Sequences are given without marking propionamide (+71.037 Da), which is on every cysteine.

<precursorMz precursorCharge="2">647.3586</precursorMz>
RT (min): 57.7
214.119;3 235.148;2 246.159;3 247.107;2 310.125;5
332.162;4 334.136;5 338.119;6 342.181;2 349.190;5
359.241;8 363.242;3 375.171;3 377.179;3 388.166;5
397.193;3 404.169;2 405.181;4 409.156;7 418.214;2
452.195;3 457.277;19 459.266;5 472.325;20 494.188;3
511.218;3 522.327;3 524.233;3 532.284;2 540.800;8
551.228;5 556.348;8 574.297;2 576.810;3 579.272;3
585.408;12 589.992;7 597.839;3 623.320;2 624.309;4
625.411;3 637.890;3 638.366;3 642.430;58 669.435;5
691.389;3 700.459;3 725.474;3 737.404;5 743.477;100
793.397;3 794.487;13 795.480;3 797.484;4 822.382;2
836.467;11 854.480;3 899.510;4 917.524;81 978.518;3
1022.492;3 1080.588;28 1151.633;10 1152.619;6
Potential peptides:
* AAAYCTGLLLAR - 0.99
Mods: only the fixed ones
Elemental formula: C57H96N16O16S
Theoretical neutral mass: 1292.6911 Da
Mass error: +8.9 ppm
Share of listed intensity explained: 68%
Backbone bonds with an ion: 9 of 11
Protein: Large ribosomal subunit protein uL18 (RPL5, P46777)
Protein positions: 96-107
Taxon: Homo sapiens
Precursor neutral mass: 1292.703 Da
Order taken from the database: A11-R12
Fragment ions:
246.16  y2+
359.24  y3+
472.33  y4+
585.41  y5+
642.43  y6+
743.48  y7+
917.52  y8+
459.27  y8++
1080.59  y9+
540.80  y9++
1151.63  y10+
214.12  b3+
377.18  b4+
551.23  b5+
822.38  b8+
725.47  y7-H2O+
899.51  y8-H2O+
532.28  y9-NH3++
349.19  a4+
310.13  YC-CO internal
338.12  YC internal
409.16  AYC internal

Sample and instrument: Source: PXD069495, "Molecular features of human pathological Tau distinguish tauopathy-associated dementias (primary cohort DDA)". The origin of the sample is Homo sapiens. Sample conditions: material: cerebral cortex; clinical group: chronic traumatic encephalopathy; extract: sarkosyl-insoluble fraction. Enzyme used for proteolysis: trypsin. Analysis was carried out on timsTOF Pro.